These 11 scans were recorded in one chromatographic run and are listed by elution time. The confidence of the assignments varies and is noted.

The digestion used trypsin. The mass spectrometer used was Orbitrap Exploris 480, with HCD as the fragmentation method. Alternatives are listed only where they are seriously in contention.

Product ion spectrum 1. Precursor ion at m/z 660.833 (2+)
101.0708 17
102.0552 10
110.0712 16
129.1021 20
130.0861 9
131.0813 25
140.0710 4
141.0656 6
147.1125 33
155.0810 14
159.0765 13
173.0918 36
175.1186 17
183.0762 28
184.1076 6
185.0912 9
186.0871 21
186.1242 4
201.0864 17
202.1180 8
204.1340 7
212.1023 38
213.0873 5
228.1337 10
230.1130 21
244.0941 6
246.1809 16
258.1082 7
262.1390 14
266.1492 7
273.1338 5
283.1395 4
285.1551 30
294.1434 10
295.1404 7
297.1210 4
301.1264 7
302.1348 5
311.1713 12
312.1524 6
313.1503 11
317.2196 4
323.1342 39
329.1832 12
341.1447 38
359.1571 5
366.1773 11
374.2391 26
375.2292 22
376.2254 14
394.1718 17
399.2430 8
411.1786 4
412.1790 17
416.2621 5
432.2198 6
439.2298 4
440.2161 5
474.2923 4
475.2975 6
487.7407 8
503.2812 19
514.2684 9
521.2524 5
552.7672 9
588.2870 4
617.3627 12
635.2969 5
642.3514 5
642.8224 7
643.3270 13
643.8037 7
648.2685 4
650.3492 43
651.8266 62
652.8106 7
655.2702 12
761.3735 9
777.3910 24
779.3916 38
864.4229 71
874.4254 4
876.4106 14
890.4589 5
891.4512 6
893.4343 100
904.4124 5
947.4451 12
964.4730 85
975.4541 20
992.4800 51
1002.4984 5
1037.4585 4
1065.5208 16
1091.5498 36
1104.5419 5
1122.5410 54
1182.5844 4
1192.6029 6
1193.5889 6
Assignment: QTVQSC(cam)LETVR (highly likely) / QTVQSC(cam)IETVR (less likely)
Fragment ions (top candidate): 101.0708 [a(1)] | 102.0552 [Imm-E] | 175.1186 [y(1)] | 202.1180 [a(2)] | 212.1023 [b(2)-H2O] | 213.0873 [b(2)-NH3] | 230.1130 [b(2)] | 311.1713 [b(3)-H2O] | 312.1524 [b(3)-NH3] | 329.1832 [b(3)] | 439.2298 [b(4)-H2O] | 440.2161 [b(4)-NH3] | 487.7407 [y(8)-H2O++] | 588.2870 [y(10)-NH3++] | 617.3627 [y(5)] | 651.8266 [precursor-H2O++] | 777.3910 [y(6)] | 864.4229 [y(7)] | 975.4541 [y(8)-NH3] | 992.4800 [y(8)] | 1091.5498 [y(9)] | 1192.6029 [y(10)]
Likely interfering peptide: EAGTANEFEGAVK/2 at m/z 661.81, with 147.1125 [y(1)] | 201.0864 [b(2)] | 246.1809 [y(2)] | 258.1082 [b(3)] | 317.2196 [y(3)] | 359.1571 [b(4)] | 374.2391 [y(4)] | 503.2812 [y(5)] | 650.3492 [y(6)] | 779.3916 [y(7)] | 893.4343 [y(8)] | 964.4730 [y(9)] | 1065.5208 [y(10)] | 1122.5410 [y(11)]

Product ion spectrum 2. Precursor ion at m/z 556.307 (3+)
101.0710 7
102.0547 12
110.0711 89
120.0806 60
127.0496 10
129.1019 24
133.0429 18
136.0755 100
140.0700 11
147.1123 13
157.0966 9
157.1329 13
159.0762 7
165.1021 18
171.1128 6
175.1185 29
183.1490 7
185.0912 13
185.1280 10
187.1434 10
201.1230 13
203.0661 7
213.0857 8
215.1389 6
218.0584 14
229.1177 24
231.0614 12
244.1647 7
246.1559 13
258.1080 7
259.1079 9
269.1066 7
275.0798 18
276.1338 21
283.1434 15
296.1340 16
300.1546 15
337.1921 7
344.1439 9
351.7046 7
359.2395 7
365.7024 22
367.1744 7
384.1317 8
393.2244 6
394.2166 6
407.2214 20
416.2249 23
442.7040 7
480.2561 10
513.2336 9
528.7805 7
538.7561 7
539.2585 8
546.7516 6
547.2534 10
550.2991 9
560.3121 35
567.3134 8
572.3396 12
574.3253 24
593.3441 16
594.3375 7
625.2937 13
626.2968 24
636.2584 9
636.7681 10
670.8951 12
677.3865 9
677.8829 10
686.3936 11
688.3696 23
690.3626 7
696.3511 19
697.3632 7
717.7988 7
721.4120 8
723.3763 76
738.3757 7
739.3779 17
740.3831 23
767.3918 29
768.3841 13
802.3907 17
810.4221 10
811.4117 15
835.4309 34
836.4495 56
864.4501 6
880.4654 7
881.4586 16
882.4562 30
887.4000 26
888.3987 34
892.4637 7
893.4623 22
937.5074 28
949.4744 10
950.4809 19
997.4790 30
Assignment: TGHAILHTLYGQSLR (almost certain)
Fragment ions: 101.0710 [Imm-Q] | 110.0711 [Imm-H] | 136.0755 [Imm-Y] | 159.0762 [b(2)] | 175.1185 [y(1)] | 296.1340 [b(3)] | 365.7024 [b(7)++] | 367.1744 [b(4)] | 407.2214 [b(8)-H2O++] | 416.2249 [b(8)++] | 480.2561 [b(5)] | 528.7805 [y(9)-H2O++] | 550.2991 [precursor-H2O+++] | 560.3121 [y(5)] | 593.3441 [b(6)] | 594.3375 [y(10)++] | 677.3865 [y(12)-H2O++] | 677.8829 [y(12)-NH3++] | 686.3936 [y(12)++] | 690.3626 [b(13)++] | 723.3763 [y(6)] | 738.3757 [b(14)-NH3++] | 836.4495 [y(7)] | 937.5074 [y(8)]

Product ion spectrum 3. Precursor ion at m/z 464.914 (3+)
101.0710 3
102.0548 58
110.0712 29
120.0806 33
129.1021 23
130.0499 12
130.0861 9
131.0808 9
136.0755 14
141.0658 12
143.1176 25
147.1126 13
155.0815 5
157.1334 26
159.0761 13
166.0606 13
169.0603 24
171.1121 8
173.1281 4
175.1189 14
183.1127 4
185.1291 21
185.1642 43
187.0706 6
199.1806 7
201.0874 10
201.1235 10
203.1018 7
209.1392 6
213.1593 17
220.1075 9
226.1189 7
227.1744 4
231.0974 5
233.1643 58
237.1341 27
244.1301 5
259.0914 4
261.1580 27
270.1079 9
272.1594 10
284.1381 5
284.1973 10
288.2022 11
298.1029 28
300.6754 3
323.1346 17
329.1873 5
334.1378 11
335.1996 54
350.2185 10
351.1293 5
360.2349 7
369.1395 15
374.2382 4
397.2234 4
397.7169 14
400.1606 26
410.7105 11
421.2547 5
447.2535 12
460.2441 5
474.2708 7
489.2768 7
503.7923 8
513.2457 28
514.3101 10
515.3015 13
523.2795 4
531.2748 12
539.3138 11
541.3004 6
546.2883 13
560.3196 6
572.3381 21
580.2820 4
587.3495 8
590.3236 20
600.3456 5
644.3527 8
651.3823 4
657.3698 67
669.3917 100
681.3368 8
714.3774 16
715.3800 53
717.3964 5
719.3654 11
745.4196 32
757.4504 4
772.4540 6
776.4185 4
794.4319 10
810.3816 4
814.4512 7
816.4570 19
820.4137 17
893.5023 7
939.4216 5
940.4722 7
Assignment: EGEAIVHPWINK (almost certain)
Fragment ions: 102.0548 [a(1)] | 110.0712 [Imm-H] | 129.1021 [y(1)-H2O] | 130.0861 [y(1)-NH3] | 131.0808 [y(2)++] | 147.1126 [y(1)] | 159.0761 [a(2)] | 169.0603 [b(2)-H2O] | 187.0706 [b(2)] | 244.1301 [y(2)-NH3] | 261.1580 [y(2)] | 284.1973 [internal-AIV] | 298.1029 [b(3)-H2O] | 329.1873 [y(5)++] | 350.2185 [internal-IVH] | 369.1395 [b(4)-H2O] | 374.2382 [y(3)] | 397.2234 [internal-PWI] | 397.7169 [y(6)++] | 421.2547 [internal-AIVH] | 447.2535 [y(7)++] | 503.7923 [y(8)++] | 539.3138 [y(9)++] | 560.3196 [y(4)] | 657.3698 [y(5)] | 794.4319 [y(6)] | 893.5023 [y(7)]
Likely interfering peptide: DFHIPAEEVTETEGKR/4 at m/z 465.23, with 175.1189 [y(1)] | 360.2349 [y(3)] | 400.1606 [b(3)] | 489.2768 [y(4)] | 513.2457 [b(4)] | 590.3236 [y(5)] | 681.3368 [b(6)] | 719.3654 [y(6)] | 810.3816 [b(7)] | 820.4137 [y(7)] | 939.4216 [b(8)]

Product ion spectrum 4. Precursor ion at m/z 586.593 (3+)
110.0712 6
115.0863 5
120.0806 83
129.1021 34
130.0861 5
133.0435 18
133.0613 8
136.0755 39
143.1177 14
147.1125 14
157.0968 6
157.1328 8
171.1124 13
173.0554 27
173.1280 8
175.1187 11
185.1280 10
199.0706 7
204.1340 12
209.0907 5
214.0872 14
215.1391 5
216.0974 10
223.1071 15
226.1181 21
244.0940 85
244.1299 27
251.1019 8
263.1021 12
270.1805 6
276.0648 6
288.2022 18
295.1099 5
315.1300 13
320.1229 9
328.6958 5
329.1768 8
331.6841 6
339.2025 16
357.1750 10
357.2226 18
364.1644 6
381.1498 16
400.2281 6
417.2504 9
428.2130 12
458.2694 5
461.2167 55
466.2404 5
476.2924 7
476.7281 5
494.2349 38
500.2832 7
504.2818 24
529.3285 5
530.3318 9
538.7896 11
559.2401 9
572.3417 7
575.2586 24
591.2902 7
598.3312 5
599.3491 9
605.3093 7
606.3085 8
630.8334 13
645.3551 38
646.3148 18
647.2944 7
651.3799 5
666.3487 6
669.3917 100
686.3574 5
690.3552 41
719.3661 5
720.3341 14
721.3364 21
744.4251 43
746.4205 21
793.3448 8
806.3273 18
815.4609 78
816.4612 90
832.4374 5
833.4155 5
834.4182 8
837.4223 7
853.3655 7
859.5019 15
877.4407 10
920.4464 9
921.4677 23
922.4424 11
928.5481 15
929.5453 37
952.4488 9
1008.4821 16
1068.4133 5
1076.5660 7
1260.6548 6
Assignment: NEHLPVFDC(cam)ANPC(cam)GK (almost certain)
Fragment ions: 110.0712 [Imm-H] | 120.0806 [Imm-F] | 129.1021 [y(1)-H2O] | 130.0861 [y(1)-NH3] | 133.0435 [Imm-C(cam)] | 147.1125 [y(1)] | 204.1340 [y(2)] | 216.0974 [a(2)] | 244.0940 [b(2)] | 364.1644 [y(3)] | 381.1498 [b(3)] | 461.2167 [y(4)] | 466.2404 [a(4)] | 476.7281 [b(8)++] | 494.2349 [b(4)] | 575.2586 [y(5)] | 591.2902 [b(5)] | 690.3552 [b(6)] | 806.3273 [y(7)] | 837.4223 [b(7)] | 952.4488 [b(8)] | 1068.4133 [y(9)]
Likely interfering peptide: YSSIDAMVER/2 at m/z 585.77, with 175.1187 [y(1)] | 251.1019 [b(2)] | 605.3093 [y(5)] | 720.3341 [y(6)] | 833.4155 [y(7)] | 920.4464 [y(8)]

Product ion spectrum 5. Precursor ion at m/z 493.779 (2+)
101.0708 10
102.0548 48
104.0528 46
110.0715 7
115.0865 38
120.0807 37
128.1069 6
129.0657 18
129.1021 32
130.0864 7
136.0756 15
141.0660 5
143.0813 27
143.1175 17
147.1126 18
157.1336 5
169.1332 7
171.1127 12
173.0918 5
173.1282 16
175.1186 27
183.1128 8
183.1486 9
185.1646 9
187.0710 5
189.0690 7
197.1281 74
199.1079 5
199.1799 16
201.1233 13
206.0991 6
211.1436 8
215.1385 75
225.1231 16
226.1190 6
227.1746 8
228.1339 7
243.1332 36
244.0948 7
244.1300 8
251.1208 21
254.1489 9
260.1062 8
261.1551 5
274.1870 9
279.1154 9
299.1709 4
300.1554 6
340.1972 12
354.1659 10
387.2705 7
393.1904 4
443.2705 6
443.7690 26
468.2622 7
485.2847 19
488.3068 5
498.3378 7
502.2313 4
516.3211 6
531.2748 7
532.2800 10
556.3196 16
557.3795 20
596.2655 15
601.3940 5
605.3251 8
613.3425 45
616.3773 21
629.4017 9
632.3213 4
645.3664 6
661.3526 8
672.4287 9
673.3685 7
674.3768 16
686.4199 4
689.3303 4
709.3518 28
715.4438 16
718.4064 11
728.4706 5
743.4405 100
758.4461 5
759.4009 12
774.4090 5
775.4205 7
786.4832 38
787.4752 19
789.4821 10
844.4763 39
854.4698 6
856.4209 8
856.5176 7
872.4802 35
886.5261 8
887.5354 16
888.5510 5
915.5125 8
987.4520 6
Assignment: AAGDALELVK (highly likely)
Fragment ions: 102.0548 [Imm-E] | 115.0865 [a(2)] | 129.1021 [y(1)-H2O] | 130.0864 [y(1)-NH3] | 143.0813 [b(2)] | 147.1126 [y(1)] | 488.3068 [y(4)] | 601.3940 [y(5)] | 672.4287 [y(6)] | 844.4763 [y(8)] | 915.5125 [y(9)]

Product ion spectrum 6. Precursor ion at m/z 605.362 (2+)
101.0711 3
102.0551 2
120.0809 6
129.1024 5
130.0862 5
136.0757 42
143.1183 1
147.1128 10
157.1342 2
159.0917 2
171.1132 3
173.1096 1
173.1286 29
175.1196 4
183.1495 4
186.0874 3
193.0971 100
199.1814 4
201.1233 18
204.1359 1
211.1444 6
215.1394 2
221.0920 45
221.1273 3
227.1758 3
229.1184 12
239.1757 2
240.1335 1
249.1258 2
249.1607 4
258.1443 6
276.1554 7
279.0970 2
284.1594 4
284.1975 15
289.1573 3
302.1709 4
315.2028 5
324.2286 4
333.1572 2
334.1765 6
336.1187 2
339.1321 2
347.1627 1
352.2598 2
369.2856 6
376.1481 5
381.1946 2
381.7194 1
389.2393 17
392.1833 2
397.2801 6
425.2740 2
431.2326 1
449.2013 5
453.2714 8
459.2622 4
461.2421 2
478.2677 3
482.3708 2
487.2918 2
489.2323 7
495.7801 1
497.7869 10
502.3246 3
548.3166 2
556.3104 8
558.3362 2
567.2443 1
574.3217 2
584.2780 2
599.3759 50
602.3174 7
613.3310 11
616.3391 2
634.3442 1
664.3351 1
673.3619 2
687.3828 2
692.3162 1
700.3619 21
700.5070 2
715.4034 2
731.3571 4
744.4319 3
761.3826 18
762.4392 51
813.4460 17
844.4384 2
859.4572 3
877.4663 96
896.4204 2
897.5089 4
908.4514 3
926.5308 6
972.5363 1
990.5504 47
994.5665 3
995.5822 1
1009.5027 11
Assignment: LGLLLSGPPGTGK (highly likely)
Fragment ions: 129.1024 [y(1)-H2O] | 130.0862 [y(1)-NH3] | 143.1183 [a(2)] | 147.1128 [y(1)] | 171.1132 [b(2)] | 204.1359 [y(2)] | 284.1975 [b(3)] | 369.2856 [a(4)] | 397.2801 [b(4)] | 459.2622 [y(5)] | 556.3104 [y(6)] | 613.3310 [y(7)] | 700.3619 [y(8)] | 813.4460 [y(9)] | 926.5308 [y(10)]
Likely interfering peptide: GYIDYPILEK/2 at m/z 605.82, with 221.0920 [b(2)] | 276.1554 [y(2)] | 334.1765 [b(3)] | 389.2393 [y(3)] | 449.2013 [b(4)] | 502.3246 [y(4)] | 599.3759 [y(5)] | 762.4392 [y(6)] | 877.4663 [y(7)] | 990.5504 [y(8)]

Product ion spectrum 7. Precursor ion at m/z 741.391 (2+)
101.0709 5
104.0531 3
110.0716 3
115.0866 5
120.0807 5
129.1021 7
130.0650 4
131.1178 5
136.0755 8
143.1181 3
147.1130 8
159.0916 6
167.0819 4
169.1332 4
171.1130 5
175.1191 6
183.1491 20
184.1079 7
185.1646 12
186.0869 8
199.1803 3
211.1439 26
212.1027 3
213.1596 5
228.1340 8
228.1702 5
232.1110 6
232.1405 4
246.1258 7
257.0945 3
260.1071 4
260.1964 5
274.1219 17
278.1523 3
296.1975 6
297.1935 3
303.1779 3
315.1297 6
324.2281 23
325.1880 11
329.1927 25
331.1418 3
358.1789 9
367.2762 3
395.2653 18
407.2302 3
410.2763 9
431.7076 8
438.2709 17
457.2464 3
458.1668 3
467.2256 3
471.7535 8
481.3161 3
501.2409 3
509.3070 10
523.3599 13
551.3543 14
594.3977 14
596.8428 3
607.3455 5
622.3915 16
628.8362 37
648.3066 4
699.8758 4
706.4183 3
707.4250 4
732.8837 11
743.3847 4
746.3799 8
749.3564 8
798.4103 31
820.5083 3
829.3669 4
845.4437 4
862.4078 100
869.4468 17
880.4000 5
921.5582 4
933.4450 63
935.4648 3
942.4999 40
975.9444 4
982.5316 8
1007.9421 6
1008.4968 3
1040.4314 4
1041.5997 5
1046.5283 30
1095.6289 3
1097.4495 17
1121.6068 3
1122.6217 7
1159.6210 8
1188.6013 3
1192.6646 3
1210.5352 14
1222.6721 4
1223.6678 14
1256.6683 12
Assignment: QMTGGSTLVAFELK (highly likely)
Fragment ions: 101.0709 [a(1)] | 104.0531 [Imm-M] | 120.0807 [Imm-F] | 129.1021 [y(1)-H2O] | 147.1130 [y(1)] | 232.1110 [a(2)] | 260.1071 [b(2)] | 260.1964 [y(2)] | 458.1668 [b(5)-NH3] | 607.3455 [y(5)] | 706.4183 [y(6)] | 732.8837 [precursor-NH3++] | 1121.6068 [y(11)] | 1222.6721 [y(12)]
Likely interfering peptide: IC(cam)LGC(cam)MTFGDPGR/2 at m/z 742.33, with 175.1191 [y(1)] | 232.1405 [y(2)] | 274.1219 [b(2)] | 329.1927 [y(3)] | 501.2409 [y(5)] | 648.3066 [y(6)] | 749.3564 [y(7)] | 880.4000 [y(8)] | 1040.4314 [b(9)] | 1097.4495 [y(10)] | 1210.5352 [y(11)]

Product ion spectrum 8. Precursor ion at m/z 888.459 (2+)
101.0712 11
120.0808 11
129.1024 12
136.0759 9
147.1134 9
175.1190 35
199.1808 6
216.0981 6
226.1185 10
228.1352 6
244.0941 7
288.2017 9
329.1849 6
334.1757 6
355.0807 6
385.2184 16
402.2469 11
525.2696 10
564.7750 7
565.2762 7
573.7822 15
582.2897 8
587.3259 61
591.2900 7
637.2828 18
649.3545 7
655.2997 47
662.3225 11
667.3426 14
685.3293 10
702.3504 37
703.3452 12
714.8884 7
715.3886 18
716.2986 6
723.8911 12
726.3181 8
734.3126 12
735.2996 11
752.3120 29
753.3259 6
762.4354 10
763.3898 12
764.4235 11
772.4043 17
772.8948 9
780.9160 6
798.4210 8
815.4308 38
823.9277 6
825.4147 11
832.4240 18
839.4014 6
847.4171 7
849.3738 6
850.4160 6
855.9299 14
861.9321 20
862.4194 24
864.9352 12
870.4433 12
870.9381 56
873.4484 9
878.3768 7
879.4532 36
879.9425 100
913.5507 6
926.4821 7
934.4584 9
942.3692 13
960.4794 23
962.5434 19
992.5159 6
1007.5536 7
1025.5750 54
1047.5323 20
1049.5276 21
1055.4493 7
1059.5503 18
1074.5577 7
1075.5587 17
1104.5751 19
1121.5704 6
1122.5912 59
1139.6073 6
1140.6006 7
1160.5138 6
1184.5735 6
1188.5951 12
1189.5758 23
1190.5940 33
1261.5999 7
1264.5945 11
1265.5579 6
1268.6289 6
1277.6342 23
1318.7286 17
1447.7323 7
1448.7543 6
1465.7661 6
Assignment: GTGLGLSMVQGLASQSGGR (almost certain)
Fragment ions: 101.0712 [Imm-Q] | 175.1190 [y(1)] | 216.0981 [b(3)] | 228.1352 [internal-GLG] | 329.1849 [b(4)] | 591.2900 [y(6)] | 662.3225 [y(7)] | 772.4043 [y(16)-NH3++] | 780.9160 [y(16)++] | 798.4210 [b(9)-H2O] | 832.4240 [y(9)] | 879.4532 [precursor-H2O++] | 879.9425 [precursor-NH3++] | 926.4821 [b(10)-H2O] | 960.4794 [y(10)] | 1059.5503 [y(11)] | 1190.5940 [y(12)] | 1277.6342 [y(13)] | 1447.7323 [y(15)]

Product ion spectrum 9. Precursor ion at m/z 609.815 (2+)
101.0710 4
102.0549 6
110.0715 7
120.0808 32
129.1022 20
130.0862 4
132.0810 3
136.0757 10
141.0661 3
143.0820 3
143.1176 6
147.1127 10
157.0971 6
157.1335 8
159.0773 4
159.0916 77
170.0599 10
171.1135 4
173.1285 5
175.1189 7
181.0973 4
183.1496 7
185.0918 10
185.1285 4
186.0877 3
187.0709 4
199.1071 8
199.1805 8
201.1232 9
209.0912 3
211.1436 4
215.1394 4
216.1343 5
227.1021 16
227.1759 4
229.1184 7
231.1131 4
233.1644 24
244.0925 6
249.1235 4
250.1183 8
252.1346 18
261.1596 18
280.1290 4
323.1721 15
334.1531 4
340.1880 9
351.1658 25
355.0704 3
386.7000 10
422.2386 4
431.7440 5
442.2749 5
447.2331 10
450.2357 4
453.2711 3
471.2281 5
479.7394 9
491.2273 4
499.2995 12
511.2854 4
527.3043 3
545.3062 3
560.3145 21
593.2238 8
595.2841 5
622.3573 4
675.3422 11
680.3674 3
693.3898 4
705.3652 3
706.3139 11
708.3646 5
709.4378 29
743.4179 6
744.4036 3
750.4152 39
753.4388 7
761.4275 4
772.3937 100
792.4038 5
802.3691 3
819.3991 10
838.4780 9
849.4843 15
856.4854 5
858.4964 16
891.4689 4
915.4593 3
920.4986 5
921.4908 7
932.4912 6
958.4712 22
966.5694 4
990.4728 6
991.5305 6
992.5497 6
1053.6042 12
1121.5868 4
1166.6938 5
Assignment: LFWPDLGSQR (almost certain)
Fragment ions: 101.0710 [Imm-Q] | 120.0808 [Imm-F] | 159.0916 [Imm-W] | 175.1189 [y(1)] | 233.1644 [a(2)] | 261.1596 [b(2)] | 386.7000 [y(7)++] | 447.2331 [b(3)] | 471.2281 [y(8)-NH3++] | 479.7394 [y(8)++] | 560.3145 [y(5)] | 675.3422 [y(6)] | 744.4036 [a(6)] | 772.3937 [b(6)] | 958.4712 [y(8)]
Likely interfering peptide: NPDEHIILPEIISKEPLGPAVR/4 at m/z 610.09, with 442.2749 [y(4)] | 499.2995 [y(5)] | 706.3139 [b(6)] | 709.4378 [y(7)] | 819.3991 [b(7)] | 838.4780 [y(8)] | 966.5694 [y(9)] | 1053.6042 [y(10)] | 1166.6938 [y(11)]

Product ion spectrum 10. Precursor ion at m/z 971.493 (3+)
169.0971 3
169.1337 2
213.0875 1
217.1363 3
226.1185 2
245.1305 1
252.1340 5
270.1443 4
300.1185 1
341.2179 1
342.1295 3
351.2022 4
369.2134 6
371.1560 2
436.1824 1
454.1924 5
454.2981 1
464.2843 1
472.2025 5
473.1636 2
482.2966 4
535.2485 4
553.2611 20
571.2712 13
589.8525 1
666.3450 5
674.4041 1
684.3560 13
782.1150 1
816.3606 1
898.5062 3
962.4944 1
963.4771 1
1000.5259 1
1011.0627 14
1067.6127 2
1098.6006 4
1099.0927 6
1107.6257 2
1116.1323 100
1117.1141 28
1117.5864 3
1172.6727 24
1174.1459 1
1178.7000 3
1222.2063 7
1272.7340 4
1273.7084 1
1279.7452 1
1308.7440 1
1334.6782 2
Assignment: IMPDEMPVFWAC(cam)GVTPQAVIQAARPK (about even)
Fragment ions: 217.1363 [a(2)] | 245.1305 [b(2)] | 589.8525 [y(11)++] | 1000.5259 [y(18)++] | 1098.6006 [y(20)++] | 1099.0927 [y(20)++ isotope] | 1178.7000 [y(11)] | 1279.7452 [y(12)] | 1334.6782 [y(24)++]
Likely interfering peptide: SDPATVIPLPQPVLLPVESSAERFPVR/3 at m/z 972.21, with 300.1185 [b(3)] | 371.1560 [b(4)] | 472.2025 [b(5)] | 571.2712 [b(6)] | 674.4041 [y(5)] | 684.3560 [b(7)]

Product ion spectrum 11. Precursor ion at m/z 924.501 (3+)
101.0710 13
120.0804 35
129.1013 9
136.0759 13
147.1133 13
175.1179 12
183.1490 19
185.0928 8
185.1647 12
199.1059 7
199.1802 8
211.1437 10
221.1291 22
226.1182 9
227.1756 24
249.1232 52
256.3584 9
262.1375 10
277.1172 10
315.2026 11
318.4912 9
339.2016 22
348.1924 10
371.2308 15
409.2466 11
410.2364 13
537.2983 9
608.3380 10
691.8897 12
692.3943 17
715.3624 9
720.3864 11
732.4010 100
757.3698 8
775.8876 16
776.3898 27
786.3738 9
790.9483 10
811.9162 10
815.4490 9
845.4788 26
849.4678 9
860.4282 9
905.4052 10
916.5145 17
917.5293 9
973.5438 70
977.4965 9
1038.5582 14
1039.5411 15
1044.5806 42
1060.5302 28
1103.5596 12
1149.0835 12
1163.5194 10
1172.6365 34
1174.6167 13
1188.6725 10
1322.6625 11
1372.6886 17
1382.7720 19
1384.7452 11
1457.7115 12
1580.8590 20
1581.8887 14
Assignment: VLSAVTDAGYTIPTPIQAGAIPFALER (highly likely)
Fragment ions: 101.0710 [Imm-Q] | 120.0804 [Imm-F] | 136.0759 [Imm-Y] | 175.1179 [y(1)] | 183.1490 [internal-IP-CO] | 185.1647 [a(2)] | 199.1059 [internal-PT] | 211.1437 [internal-IP] | 339.2016 [internal-PIQ] | 371.2308 [b(4)] | 410.2364 [internal-PIQA] | 537.2983 [internal-PTPIQ] | 608.3380 [internal-PTPIQA] | 691.8897 [y(13)++] | 692.3943 [y(13)++ isotope] | 732.4010 [y(6)] | 790.9483 [y(15)++] | 845.4788 [y(7)] | 916.5145 [y(8)] | 973.5438 [y(9)] | 977.4965 [b(10)] | 1044.5806 [y(10)] | 1060.5302 [b(11)-H2O] | 1172.6365 [y(11)] | 1382.7720 [y(13)] | 1580.8590 [y(15)]